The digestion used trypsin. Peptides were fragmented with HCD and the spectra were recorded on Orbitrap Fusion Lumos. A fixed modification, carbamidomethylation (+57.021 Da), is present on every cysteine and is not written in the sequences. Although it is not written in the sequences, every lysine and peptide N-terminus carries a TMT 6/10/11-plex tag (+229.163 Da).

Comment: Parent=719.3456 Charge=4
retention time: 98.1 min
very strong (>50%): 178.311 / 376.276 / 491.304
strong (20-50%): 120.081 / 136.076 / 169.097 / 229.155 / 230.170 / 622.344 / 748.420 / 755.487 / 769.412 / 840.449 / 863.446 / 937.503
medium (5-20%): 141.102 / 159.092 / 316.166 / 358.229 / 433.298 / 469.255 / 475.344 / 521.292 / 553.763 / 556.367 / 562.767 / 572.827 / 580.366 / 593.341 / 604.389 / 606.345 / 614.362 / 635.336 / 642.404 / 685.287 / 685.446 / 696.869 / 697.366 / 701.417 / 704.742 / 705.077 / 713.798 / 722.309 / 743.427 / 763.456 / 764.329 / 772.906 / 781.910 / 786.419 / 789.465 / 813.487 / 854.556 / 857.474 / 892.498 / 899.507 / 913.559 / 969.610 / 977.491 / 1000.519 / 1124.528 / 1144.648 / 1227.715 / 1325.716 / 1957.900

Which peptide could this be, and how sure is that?
1) QYNLDNM[Oxidation]M[Oxidation]DGFYIAPAFMDK (99%)

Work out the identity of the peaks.
* 376.28 = y1
* 491.30 = y2
* 622.34 = y3
* 769.41 = y4
* 840.45 = y5
* 937.50 = y6
* 469.26 = y6²⁺
* 358.23 = b1
* 521.29 = b2
* 635.34 = b3
* 748.42 = b4
* 863.45 = b5
* 977.49 = b6
* 1124.53 = b7
* 141.10 = int. AP-CO
* 169.10 = int. AP
* 316.17 = int. PAF
* 120.08 = imm(F)
* 136.08 = imm(Y)
* 230.17 = cleaved tag

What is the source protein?
Ribulose bisphosphate carboxylase/oxygenase activase, chloroplastic (RCA, P10896), residues 121 to 140 (not unique: other genes encoding it, 1).

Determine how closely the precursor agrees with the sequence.
Calculated m/z 719.3443 implies an error of +1.8 ppm.

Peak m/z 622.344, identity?
The identity of the m/z 622.344 peak is y3: the last 3 residues (MDK), charge 1+.

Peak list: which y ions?
y1, y2, y3, y4, y5 and y6.